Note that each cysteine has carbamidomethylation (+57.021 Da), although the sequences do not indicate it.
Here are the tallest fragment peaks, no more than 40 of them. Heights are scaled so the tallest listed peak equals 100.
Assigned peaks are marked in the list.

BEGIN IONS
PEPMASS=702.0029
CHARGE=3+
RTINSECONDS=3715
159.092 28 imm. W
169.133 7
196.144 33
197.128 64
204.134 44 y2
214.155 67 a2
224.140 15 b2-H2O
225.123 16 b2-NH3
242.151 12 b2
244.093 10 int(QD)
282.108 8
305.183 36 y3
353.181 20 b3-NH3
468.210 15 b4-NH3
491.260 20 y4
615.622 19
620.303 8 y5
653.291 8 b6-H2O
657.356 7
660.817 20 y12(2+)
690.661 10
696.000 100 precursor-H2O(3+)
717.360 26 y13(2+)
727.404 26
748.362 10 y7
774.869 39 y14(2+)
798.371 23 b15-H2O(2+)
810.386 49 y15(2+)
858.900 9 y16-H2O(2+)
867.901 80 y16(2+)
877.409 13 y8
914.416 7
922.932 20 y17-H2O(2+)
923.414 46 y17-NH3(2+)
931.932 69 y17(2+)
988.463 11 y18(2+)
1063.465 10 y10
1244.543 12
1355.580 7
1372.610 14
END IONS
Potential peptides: {"QIQDADITRGEEGAEWTGK": "99%"}
Error: -0.0 ppm; Bonds covered: 14 of 18; Protein: SAHS7 (RvY_02424-1, A0A1D1UQJ5); Protein's organism: Ramazzottius varieornatus; Order taken from the database: T8-R9, G10-E11, G13-A14, G18-K19

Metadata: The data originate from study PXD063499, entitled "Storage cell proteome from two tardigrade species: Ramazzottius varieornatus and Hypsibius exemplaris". Species listed for the study: Ramazzottius varieornatus and Hypsibius exemplaris. Two tardigrade species with different desiccation tolerance were compared by proteomics of their isolated storage cells, aiming to identify protein differences that could explain the tolerance disparity. Storage cells were isolated from starved adult animals of each species. Experimental condition: material: storage cells; treatment: starved 48 h. Peptides were produced with trypsin as the protease. The instrument was Orbitrap Exploris 480, and the fragmentation method was HCD.